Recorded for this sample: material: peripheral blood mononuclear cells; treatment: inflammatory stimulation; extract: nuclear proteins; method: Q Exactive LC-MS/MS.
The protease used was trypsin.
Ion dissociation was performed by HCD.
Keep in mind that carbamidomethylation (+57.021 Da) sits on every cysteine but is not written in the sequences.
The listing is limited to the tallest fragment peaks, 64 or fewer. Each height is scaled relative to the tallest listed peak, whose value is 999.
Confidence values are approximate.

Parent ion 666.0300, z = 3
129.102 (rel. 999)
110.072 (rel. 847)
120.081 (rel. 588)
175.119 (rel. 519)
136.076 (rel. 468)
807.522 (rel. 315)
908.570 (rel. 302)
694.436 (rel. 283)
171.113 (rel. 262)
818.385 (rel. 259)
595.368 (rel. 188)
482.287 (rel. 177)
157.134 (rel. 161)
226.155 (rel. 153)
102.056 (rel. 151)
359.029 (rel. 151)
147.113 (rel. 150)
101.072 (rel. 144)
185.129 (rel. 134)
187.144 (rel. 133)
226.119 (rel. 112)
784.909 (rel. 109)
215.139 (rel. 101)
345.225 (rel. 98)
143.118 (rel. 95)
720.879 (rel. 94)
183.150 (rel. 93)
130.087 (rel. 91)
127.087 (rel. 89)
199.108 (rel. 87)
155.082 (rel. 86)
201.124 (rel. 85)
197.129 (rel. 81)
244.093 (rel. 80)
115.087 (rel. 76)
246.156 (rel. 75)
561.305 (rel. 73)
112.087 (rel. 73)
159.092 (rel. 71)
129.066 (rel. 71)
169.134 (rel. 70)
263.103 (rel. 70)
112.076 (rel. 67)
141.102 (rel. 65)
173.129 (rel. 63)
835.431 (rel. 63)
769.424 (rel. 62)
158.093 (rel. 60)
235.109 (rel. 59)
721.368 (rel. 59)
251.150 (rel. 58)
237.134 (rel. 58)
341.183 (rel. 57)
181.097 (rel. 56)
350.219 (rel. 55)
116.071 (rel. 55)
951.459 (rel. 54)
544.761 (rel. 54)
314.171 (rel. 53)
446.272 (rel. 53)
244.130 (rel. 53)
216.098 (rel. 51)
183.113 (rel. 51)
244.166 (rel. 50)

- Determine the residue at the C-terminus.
  R, that is, arginine.

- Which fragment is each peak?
  - 110.072: imm H
- 112.087: imm R-NH3
- 120.081: imm F
- 158.093: y(1)-NH3
- 171.113: a(2)
- 175.119: y(1)
- 181.097: b(2)-H2O
- 187.144: internal TL-CO
- 197.129: internal TL-H2O
- 199.108: b(2)
- 215.139: internal TL
- 216.098: internal TN
- 226.155: internal PK
- 235.109: internal DF-CO
- 237.134: internal HV
- 244.130: internal KD
- 246.156: y(2)
- 251.150: internal LH
- 263.103: internal DF
- 341.183: internal PKD
- 345.225: y(3)
- 350.219: internal VLH
- 446.272: y(8)-NH3²⁺
- 482.287: y(4)
- 544.761: b(9)²⁺
- 595.368: y(5)
- 694.436: y(6)
- 769.424: y(13)-NH3²⁺
- 807.522: y(7)
- 908.570: y(8)
- 951.459: b(8)

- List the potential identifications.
  TPKDFFTNHTLVLHVAR, confident, 99%

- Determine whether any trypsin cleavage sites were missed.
  1: after K3.